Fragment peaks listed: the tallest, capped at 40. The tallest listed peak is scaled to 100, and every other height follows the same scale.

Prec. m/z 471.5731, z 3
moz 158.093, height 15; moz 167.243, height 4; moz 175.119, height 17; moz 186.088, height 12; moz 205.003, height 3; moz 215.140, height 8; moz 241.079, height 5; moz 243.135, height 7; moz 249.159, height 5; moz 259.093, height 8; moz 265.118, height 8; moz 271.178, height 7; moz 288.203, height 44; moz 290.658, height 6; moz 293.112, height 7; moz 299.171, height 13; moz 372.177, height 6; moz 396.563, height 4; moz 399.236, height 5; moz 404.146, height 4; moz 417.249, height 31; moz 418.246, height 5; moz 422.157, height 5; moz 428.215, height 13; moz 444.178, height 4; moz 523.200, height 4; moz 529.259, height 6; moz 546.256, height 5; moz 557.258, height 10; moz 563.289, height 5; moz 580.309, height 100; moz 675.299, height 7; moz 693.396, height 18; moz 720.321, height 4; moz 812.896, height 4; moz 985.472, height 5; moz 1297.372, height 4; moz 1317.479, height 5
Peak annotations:
a2	158.093
y1	175.119
b2	186.088
internal LE-CO	215.140
internal LE	243.135
internal EE	259.093
internal EY-CO	265.118
a3	271.178
y2	288.203
y4^2	290.658
internal EY	293.112
b3	299.171
internal LEE	372.177
y3-H2O	399.236
internal EEY-H2O	404.146
y3	417.249
internal EEY	422.157
b4	428.215
a5	529.259
b5	557.258
y4-NH3	563.289
y4	580.309
y5	693.396
b6	720.321
Candidates:
1. NALEEYIYEIR: firm
PTMs: none; Precursor error: -0.6 ppm; Backbone bonds with an ion: 9 of 10; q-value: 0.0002; Protein: HSP70-5 (RvY_17642-1, A0A1D1W3L0); Organism: Ramazzottius varieornatus; Neutral mass: 1411.697 Da; Residues whose order the peaks leave open: N1-A2

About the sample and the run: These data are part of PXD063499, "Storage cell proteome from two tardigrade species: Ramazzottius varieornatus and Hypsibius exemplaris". Organisms in this study: Ramazzottius varieornatus and Hypsibius exemplaris. Sample details: material: storage cells; treatment: starved 48 h. Enzyme: trypsin. Run on Orbitrap Exploris 480, fragmented with HCD.